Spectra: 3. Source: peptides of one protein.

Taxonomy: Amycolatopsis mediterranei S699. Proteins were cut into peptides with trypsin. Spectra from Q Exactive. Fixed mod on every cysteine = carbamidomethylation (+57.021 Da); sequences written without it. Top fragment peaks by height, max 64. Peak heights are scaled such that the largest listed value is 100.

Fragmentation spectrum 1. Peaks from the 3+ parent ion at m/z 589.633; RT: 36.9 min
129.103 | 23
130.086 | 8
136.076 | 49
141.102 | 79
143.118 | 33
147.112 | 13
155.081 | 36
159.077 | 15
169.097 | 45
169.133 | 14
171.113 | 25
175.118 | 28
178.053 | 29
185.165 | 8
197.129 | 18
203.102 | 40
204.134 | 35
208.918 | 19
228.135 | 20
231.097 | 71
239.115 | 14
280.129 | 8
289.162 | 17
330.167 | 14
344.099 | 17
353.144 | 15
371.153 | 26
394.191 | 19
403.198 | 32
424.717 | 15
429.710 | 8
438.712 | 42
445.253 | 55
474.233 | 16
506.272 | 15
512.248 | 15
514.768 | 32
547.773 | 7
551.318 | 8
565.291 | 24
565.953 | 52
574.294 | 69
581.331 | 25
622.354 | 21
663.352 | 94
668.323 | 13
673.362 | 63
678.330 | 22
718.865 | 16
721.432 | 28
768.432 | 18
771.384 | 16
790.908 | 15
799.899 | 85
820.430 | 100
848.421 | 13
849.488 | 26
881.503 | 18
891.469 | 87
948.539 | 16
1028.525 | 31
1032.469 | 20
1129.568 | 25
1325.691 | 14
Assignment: APGSEPVTHAFVEGVGGR
Assignment confidence: high, 99%
Peak annotations:
- 141.10: a2
- 155.08: internal PG
- 169.10: b2
- 169.13: internal PV-CO
- 175.12: y1
- 197.13: internal PV
- 239.12: internal TH
- 289.16: y3
- 371.15: internal PGSE
- 429.71: b9-H2O 2+
- 438.71: b9 2+
- 445.25: y5
- 474.23: b10 2+
- 506.27: internal PVTHA
- 514.77: y10 2+
- 547.77: b11 2+
- 565.29: y11 2+
- 565.95: y17 3+
- 574.29: y6
- 663.35: y13 2+
- 673.36: y7
- 718.87: y14-H2O 2+
- 771.38: y15 2+
- 799.90: y16 2+
- 820.43: y8
- 848.42: y17 2+
- 891.47: y9
- 1028.53: y10
- 1129.57: y11
- 1325.69: y13
Apparently also in the isolation window: TEVQVAYAIGK, 2+, precursor 589.82. Ions: y1 147.11, y2 204.13, b2 231.10, b3 330.17, y5 551.32, y6 622.35, y8 849.49

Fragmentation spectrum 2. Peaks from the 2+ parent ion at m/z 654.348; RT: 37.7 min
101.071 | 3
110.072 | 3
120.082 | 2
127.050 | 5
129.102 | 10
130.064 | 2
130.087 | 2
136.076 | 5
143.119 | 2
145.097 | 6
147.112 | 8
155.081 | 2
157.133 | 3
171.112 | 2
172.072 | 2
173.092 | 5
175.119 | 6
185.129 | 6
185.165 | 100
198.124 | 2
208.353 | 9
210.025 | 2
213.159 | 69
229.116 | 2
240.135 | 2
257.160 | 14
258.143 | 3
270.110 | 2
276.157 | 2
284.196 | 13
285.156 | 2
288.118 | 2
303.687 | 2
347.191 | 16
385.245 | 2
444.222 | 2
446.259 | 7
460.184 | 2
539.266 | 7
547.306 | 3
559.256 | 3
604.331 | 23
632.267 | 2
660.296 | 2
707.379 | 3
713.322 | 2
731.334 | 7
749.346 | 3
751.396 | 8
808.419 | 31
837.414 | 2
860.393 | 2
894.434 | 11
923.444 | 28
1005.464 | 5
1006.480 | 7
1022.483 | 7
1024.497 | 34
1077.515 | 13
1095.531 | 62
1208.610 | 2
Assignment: VLATDGFGTVAEK
Assignment confidence: high, 99%
Peak annotations:
- 120.08: imm F
- 129.10: y1-H2O
- 130.09: y1-NH3
- 143.12: internal VA-CO
- 145.10: internal AT-CO
- 147.11: y1
- 155.08: internal AT-H2O
- 157.13: internal LA-CO
- 171.11: internal VA
- 173.09: internal AT
- 185.13: internal LA
- 185.17: a2
- 213.16: b2
- 258.14: y2-H2O
- 270.11: internal ATD-H2O
- 276.16: y2
- 284.20: b3
- 288.12: internal ATD
- 347.19: y3
- 385.25: b4
- 446.26: y4
- 539.27: y11-H2O 2+
- 547.31: y5
- 604.33: y6
- 751.40: y7
- 808.42: y8
- 923.44: y9
- 1006.48: y10-H2O
- 1024.50: y10
- 1077.52: y11-H2O
- 1095.53: y11
- 1208.61: y12

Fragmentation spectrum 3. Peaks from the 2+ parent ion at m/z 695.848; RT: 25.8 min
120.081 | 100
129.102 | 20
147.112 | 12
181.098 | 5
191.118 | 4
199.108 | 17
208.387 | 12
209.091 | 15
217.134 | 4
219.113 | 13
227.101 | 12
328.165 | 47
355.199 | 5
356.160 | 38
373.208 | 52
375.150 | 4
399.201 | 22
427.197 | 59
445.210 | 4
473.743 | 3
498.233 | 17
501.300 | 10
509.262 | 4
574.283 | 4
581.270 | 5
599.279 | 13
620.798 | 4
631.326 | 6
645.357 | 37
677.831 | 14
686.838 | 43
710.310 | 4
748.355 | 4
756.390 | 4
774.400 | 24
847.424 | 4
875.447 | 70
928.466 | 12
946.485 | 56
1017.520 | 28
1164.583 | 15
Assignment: EPFAATEGSKPEK
Assignment confidence: high, 99%
Peak annotations:
- 120.08: imm F
- 129.10: y1-H2O
- 147.11: y1
- 191.12: internal FA-CO
- 199.11: a2
- 209.09: b2-H2O
- 219.11: internal FA
- 227.10: b2
- 355.20: y3-H2O
- 356.16: b3-H2O
- 373.21: y3
- 375.15: internal TEGS
- 427.20: b4-H2O
- 445.21: b4
- 473.74: y9 2+
- 498.23: b5-H2O
- 501.30: y4
- 509.26: y10 2+
- 574.28: y11-NH3 2+
- 599.28: b6-H2O
- 631.33: y12 2+
- 645.36: y6
- 686.84: precursor-H2O 2+
- 756.39: y7-H2O
- 774.40: y7
- 875.45: y8
- 928.47: y9-H2O
- 946.49: y9
- 1017.52: y10
- 1164.58: y11

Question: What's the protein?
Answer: Peptide hydrolase (RAM_45445, A0A9R0P799).

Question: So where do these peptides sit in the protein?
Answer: EPFAATEGSKPEK (111-123), VLATDGFGTVAEK (202-214), APGSEPVTHAFVEGVGGR (356-373).

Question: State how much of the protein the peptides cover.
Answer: 44 of its 616 residues (7%).